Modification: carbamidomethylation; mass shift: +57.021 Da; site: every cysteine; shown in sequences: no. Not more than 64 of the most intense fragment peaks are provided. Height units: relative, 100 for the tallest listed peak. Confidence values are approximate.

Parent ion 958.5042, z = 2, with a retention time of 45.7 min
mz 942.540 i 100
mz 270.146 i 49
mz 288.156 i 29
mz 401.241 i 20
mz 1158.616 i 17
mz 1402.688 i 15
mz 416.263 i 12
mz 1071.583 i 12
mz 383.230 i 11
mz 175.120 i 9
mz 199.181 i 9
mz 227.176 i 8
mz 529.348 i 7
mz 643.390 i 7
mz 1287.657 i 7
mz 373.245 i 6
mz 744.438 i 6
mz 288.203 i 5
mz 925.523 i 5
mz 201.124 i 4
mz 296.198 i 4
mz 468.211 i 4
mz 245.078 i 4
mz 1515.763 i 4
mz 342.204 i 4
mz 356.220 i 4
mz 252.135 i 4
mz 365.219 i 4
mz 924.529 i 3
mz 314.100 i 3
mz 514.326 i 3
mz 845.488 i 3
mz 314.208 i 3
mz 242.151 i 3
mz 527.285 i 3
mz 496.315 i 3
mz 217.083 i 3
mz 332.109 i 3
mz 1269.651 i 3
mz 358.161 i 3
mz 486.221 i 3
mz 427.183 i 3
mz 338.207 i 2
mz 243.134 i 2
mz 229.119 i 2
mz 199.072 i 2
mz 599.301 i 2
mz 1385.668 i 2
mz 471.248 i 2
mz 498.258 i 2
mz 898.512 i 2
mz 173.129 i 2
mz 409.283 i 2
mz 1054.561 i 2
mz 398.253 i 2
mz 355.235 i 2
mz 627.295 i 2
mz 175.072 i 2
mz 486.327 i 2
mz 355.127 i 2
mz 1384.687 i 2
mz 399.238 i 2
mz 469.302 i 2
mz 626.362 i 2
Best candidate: SSILIDESEPTTNIQIR
Reliability: 99%
Modifications: none
Formula: C81H138N22O31
Theoretical neutral mass: 1914.9898 Da
Mass error: +2.1 ppm
Backbone bonds with an ion: 15 of 16
Precursor neutral mass: 1914.994 Da
Residues the ladder does not order: none
Labelled peaks: {"175.120": "y1", "288.203": "y2", "416.263": "y3", "529.348": "y4", "643.390": "y5", "744.438": "y6", "845.488": "y7", "942.540": "y8", "1071.583": "y9", "1158.616": "y10", "1287.657": "y11", "1402.688": "y12", "1515.763": "y13", "175.072": "b2", "288.156": "b3", "401.241": "b4", "514.326": "b5", "398.253": "y3-H2O", "399.238": "y3-NH3", "626.362": "y5-NH3", "924.529": "y8-H2O", "1054.561": "y9-NH3", "527.285": "y9-H2O^2", "1269.651": "y11-H2O", "1384.687": "y12-H2O", "1385.668": "y12-NH3", "270.146": "b3-H2O", "383.230": "b4-H2O", "496.315": "b5-H2O", "373.245": "a4", "486.327": "a5", "173.129": "int. SI-CO", "199.072": "int. ES-H2O", "199.181": "int. IL-CO", "201.124": "int. SI", "217.083": "int. ES", "227.176": "int. IL", "229.119": "int. ID", "242.151": "int. IQ", "245.078": "int. DE", "296.198": "int. SIL-H2O", "314.100": "int. DES-H2O", "314.208": "int. SIL", "332.109": "int. DES", "342.204": "int. LID", "355.235": "int. IQI", "358.161": "int. IDE", "471.248": "int. LIDE"}

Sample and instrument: The specimen is from Homo sapiens. MS/MS fragmentation: HCD.